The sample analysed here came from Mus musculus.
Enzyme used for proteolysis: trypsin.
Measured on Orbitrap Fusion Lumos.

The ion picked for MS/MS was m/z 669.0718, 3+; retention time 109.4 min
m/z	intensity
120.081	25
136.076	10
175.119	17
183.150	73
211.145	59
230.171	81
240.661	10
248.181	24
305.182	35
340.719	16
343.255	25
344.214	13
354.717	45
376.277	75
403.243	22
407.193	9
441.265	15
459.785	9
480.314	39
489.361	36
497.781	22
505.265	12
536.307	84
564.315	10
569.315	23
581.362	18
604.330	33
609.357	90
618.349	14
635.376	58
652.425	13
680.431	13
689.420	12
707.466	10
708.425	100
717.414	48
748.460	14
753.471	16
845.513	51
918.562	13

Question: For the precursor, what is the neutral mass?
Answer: The neutral mass is 2004.194 Da, from (m/z − 1.00728) × 3.

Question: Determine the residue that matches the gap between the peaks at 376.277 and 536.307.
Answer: It works out to 160.030, which fits cysteine (C) with carbamidomethylation (residue mass 160.031).

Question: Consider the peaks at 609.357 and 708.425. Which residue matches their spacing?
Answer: Observed 99.068, residue mass 99.068, matched to valine (V).

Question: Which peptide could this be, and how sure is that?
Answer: [TMT6plex]-IHEVPLLEPLVC[Carbamidomethyl]K[TMT6plex]
Confidence in the match: 0.99

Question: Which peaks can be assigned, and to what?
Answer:
376.277 → y1
536.307 → y2
635.376 → y3
748.460 → y4
845.513 → y5
343.255 → b1
480.314 → b2
240.661 → b2²⁺
609.357 → b3
305.182 → b3²⁺
708.425 → b4
354.717 → b4²⁺
403.243 → b5²⁺
918.562 → b6
459.785 → b6²⁺
618.349 → y3-NH3
581.362 → a3
680.431 → a4
183.150 → int PL-CO
211.145 → int PL
230.171 → intact tag
Probably co-isolated: [TMT6plex]-NPYLPPETITYLK[TMT6plex], charge 3, m/z 669.73; its peaks: b2 441.265, y2 489.361, b3 604.330, y3 652.425, b4 717.414, y4 753.471